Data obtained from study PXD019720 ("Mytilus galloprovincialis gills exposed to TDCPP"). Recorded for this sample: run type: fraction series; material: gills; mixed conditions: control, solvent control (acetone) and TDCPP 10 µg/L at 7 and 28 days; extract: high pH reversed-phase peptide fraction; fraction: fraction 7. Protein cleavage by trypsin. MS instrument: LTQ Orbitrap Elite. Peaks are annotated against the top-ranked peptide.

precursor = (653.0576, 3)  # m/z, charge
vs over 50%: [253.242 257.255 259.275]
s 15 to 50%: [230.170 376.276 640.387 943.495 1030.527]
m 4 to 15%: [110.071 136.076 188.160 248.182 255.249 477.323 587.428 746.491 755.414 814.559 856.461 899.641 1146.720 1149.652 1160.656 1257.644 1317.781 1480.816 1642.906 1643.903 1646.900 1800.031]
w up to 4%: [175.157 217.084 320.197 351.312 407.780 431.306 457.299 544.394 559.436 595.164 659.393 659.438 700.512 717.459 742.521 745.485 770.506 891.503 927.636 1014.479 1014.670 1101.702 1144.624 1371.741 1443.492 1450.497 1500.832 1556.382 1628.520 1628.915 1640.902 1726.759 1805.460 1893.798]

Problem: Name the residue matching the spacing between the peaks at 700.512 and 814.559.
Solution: Spacing 114.047 -> asparagine (N), residue mass 114.043.

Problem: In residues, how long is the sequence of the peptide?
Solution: The peptide is 11 residues long.

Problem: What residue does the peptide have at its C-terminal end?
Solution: Residue: lysine (K).

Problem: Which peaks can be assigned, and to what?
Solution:
376.276,y(1)
477.323,y(2)
640.387,y(3)
755.414,y(4)
856.461,y(5)
943.495,y(6)
1030.527,y(7)
1257.644,y(9)
587.428,b(1)
700.512,b(2)
814.559,b(3)
407.780,b(3)^2
927.636,b(4)
1014.670,b(5)
1101.702,b(6)
1317.781,b(8)
659.393,b(8)^2
559.436,a(1)
899.641,a(4)
136.076,Imm-Y
230.170,whole tag

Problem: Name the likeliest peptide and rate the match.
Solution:
- [TMT6plex]-K[TMT6plex]LNLSSTDYTK[TMT6plex] (99%)

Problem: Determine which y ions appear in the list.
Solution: y1, y2, y3, y4, y5, y6, y7 and y9.